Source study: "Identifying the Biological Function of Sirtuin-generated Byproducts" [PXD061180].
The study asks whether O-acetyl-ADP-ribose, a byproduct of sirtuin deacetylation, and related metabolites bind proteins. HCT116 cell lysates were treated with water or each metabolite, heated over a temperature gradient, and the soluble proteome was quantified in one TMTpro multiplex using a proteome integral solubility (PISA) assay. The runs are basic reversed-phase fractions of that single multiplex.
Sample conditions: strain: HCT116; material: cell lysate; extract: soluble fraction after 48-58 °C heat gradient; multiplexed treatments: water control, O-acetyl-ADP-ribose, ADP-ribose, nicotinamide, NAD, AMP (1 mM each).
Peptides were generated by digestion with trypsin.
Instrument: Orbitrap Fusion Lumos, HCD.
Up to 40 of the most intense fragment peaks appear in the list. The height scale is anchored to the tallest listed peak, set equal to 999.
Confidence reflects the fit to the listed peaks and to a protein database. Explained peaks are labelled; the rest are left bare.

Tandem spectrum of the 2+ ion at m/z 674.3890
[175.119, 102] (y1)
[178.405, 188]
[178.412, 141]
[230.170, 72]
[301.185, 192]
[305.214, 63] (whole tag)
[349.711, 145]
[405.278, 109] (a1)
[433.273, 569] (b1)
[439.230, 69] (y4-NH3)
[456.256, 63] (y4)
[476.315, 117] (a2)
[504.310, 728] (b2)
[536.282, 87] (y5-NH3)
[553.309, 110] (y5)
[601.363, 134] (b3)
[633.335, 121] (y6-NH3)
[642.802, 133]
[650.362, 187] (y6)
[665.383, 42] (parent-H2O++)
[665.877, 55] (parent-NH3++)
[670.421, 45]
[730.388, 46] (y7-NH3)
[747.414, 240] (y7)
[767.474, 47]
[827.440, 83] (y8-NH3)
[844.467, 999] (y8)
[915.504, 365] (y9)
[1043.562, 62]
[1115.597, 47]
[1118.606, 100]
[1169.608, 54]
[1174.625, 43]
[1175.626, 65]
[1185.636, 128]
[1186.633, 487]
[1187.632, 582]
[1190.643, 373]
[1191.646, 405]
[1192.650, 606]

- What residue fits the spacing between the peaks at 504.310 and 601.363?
  A gap of 97.053 fits proline (P), residue mass 97.053.

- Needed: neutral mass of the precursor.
  A neutral mass of 1346.763 Da follows from (m/z − 1.00728) × 2.

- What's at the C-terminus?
  R, arginine.

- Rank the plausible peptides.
  #1 (tmtpro)-QAPPPPPPSR (0.99)